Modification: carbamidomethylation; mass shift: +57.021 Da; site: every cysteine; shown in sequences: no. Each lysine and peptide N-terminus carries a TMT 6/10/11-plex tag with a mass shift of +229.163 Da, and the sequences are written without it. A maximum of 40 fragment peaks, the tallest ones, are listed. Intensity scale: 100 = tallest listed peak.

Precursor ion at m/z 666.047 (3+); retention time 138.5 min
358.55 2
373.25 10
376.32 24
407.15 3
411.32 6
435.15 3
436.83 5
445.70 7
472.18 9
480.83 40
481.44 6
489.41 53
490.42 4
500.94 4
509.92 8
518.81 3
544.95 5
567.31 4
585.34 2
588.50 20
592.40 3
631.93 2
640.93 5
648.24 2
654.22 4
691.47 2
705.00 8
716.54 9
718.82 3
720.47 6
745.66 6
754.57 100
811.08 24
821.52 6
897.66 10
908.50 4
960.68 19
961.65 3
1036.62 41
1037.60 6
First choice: QSFQTSQPFQVLK
Estimated confidence: 0.99
Formula: C86[13C]8H148N20[15N]2O25
Intensity explained: 82%
Bonds covered: 10 of 12
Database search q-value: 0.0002
Taxon: Homo sapiens
Neutral mass: 1995.119 Da
Order taken from the database: Q1-F3
Identified fragments:
358.55 2 unassigned
373.25 10 unassigned
376.32 24 y1+
407.15 3 unassigned
411.32 6 unassigned
435.15 3 unassigned
436.83 5 unassigned
445.70 7 unassigned
472.18 9 unassigned
480.83 40 y6++
481.44 6 unassigned
489.41 53 y2+
490.42 4 y2+ 13C
500.94 4 unassigned
509.92 8 b7-H2O++
518.81 3 b7++
544.95 5 y7++
567.31 4 b8++
585.34 2 unassigned
588.50 20 y3+
592.40 3 b3+
631.93 2 b9-H2O++
640.93 5 b9++
648.24 2 unassigned
654.22 4 unassigned
691.47 2 unassigned
705.00 8 b10++
716.54 9 y4+
718.82 3 unassigned
720.47 6 b4+
745.66 6 unassigned
754.57 100 b11++
811.08 24 b12++ or y12-H2O++
821.52 6 b5+
897.66 10 unassigned
908.50 4 b6+
960.68 19 y6+
961.65 3 y6+ 13C
1036.62 41 b7+
1037.60 6 b7+ 13C

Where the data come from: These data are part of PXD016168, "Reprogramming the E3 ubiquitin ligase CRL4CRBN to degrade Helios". Derived from Homo sapiens. Experimental condition: run type: fraction series; strain: Jurkat; material: cells; health: T-cell acute lymphoblastic leukemia cell line; time: 4 hours; tmt channels: vehicle (DMSO) x3, ALV1 1 µM, ALV2 1 µM; fraction: 24. Digestion of the proteins employed trypsin. Tandem mass spectra were obtained on Orbitrap Fusion Lumos by means of CID fragmentation. Fragments were measured at unit resolution, so match them within 0.5 m/z.